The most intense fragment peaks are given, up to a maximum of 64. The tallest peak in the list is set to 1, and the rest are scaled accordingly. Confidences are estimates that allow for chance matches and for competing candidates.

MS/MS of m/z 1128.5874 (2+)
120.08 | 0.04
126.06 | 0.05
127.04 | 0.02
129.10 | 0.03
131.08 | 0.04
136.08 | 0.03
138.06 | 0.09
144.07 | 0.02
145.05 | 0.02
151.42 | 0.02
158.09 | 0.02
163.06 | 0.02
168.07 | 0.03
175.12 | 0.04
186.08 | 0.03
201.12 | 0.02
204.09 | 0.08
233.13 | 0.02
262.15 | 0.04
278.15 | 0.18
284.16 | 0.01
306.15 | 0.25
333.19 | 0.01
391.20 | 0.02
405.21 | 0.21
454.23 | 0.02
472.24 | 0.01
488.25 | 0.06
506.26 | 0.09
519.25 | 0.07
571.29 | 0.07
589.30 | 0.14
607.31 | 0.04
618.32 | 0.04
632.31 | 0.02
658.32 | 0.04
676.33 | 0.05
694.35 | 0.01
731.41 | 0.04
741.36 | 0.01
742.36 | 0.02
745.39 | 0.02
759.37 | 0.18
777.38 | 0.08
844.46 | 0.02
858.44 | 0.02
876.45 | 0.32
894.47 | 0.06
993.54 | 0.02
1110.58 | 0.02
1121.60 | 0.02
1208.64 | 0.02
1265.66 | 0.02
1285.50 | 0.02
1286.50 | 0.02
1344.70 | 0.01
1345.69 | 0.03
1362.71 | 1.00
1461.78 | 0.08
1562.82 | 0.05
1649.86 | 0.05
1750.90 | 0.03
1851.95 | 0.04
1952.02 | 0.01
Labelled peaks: 120.08 = Imm-F, 131.08 = a1+, 136.08 = Imm-Y, 158.09 = y1-NH3+, 175.12 = y1+, 201.12 = internal-VT, 262.15 = y2+, 278.15 = a2+, 306.15 = b2+, 391.20 = y3+, 405.21 = b3+, 488.25 = b4-H2O+, 506.26 = b4+, 519.25 = y4+, 589.30 = b5-H2O+, 607.31 = b5+, 618.32 = y5+, 632.31 = internal-PGSQVY, 676.33 = b6-H2O+, 694.35 = b6+, 731.41 = y6+, 777.38 = b7-H2O+, 876.45 = b8-H2O+, 894.47 = b8+, 993.54 = y8+, 1121.60 = y9+, 1208.64 = y10+, 1265.66 = y11+, 1362.71 = b13+, 1461.78 = y13+, 1562.82 = y14+, 1649.86 = y15+, 1750.90 = y16+, 1851.95 = y17+
Sequence: (+57.02)-TFVTTSTVPGSQVYLVQESR
Reliability: moderate, 70%

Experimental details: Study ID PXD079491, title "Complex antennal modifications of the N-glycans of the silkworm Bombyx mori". Sampled organism(s): Bombyx mori. The protease used was trypsin. Instrument: Q Exactive HF, HCD.